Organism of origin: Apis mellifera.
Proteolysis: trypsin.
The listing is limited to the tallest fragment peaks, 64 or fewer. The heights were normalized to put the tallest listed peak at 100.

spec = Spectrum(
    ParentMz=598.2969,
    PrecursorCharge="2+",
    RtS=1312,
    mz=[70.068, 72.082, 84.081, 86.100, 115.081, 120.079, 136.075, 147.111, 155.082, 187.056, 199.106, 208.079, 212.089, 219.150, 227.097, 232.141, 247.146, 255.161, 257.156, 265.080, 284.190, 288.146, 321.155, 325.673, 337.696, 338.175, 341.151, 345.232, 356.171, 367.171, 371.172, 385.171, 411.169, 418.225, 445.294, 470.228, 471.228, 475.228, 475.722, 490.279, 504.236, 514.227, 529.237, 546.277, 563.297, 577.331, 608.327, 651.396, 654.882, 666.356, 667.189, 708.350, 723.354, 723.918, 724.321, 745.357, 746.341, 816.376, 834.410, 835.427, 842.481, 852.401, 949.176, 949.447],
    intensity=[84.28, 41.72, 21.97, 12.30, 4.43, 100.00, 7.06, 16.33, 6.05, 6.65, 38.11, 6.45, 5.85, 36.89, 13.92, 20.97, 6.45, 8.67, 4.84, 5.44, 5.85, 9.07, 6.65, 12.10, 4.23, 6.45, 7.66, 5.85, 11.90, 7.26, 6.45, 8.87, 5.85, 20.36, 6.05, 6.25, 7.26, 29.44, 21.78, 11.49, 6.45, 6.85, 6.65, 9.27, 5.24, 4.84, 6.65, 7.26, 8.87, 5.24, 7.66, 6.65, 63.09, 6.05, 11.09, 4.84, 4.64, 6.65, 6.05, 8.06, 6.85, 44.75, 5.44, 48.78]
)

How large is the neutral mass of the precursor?
1194.579 Da, found by subtracting 1.00728 from the m/z and multiplying the difference by 2.

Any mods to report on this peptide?
No.

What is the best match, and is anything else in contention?
1. VFPEGTFWGR (confidence 0.99)

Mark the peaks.
72.082 [V immonium], 120.079 [F immonium], 219.150 [a(2)+], 232.141 [y(2)+], 247.146 [b(2)+], 385.171 [int. PEGT], 418.225 [y(3)+], 475.228 [y(8)++], 475.722 [y(8)++ 13C], 666.356 [y(5)+], 723.354 [y(6)+], 834.410 [y(7)-H2O+], 852.401 [y(7)+], 949.447 [y(8)+]

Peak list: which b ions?
b2.

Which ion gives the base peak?
m/z 120.079: F immonium, the immonium ion of phenylalanine.

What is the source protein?
Ornithine aminotransferase, mitochondrial (410582, A0A7M7IW91), residues 160 to 169.

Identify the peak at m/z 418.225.
m/z 418.225 is due to y(3)+, that is, the last 3 residues (WGR), charge 1+.